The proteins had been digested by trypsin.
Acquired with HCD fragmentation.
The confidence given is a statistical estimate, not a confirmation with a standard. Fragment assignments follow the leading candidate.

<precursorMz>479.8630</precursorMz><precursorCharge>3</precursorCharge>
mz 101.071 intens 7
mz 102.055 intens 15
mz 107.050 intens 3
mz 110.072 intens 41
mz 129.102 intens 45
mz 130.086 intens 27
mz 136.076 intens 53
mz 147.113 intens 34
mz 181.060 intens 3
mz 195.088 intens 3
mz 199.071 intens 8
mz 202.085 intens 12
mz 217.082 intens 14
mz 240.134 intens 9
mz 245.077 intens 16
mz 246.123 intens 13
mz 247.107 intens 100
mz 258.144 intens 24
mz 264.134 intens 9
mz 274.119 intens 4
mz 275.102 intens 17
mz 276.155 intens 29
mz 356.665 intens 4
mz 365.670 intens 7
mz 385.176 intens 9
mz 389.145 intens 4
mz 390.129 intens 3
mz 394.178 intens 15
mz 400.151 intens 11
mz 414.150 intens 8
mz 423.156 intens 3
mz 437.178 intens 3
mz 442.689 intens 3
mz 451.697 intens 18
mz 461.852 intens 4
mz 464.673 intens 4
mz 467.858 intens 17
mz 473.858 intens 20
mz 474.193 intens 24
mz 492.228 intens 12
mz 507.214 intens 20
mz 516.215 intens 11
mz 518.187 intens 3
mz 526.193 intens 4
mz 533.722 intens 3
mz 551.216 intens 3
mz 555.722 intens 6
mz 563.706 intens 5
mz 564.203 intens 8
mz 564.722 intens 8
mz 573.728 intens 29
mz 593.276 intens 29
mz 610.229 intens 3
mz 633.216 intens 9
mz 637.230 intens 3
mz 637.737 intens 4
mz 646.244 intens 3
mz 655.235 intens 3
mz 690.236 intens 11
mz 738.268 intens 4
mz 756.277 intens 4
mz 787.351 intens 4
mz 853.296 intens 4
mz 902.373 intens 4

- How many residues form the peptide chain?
  It contains 12 residues.

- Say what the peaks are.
  101.071 = a1, 102.055 = immonium E, 110.072 = immonium H, 129.102 = y1-H2O, 130.086 = y1-NH3, 136.076 = immonium Y, 147.113 = y1, 195.088 = GH internal, 199.071 = SE-H2O internal, 217.082 = SE internal, 245.077 = DE internal, 258.144 = y2-H2O, 264.134 = a2, 274.119 = b2-H2O, 275.102 = b2-NH3, 276.155 = y2, 356.665 = y6-H2O++, 365.670 = y6++, 385.176 = y7-H2O++, 389.145 = b3-H2O, 390.129 = b3-NH3, 394.178 = y7++, 414.150 = b7-H2O++, 423.156 = b7++, 437.178 = y11+++, 442.689 = y8-H2O++, 451.697 = y8++, 464.673 = b8-H2O++, 473.858 = prec-H2O+++, 474.193 = prec-NH3+++, 492.228 = y4, 507.214 = y9-H2O++, 516.215 = y9++, 518.187 = b4-H2O, 564.722 = y10-H2O++, 573.728 = y10++, 593.276 = y5, 633.216 = b5-H2O, 637.230 = b11-H2O++, 646.244 = b11++, 690.236 = b6-H2O, 787.351 = y7, 902.373 = y8

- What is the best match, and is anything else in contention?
  QYDEDGHTSEEK, 99%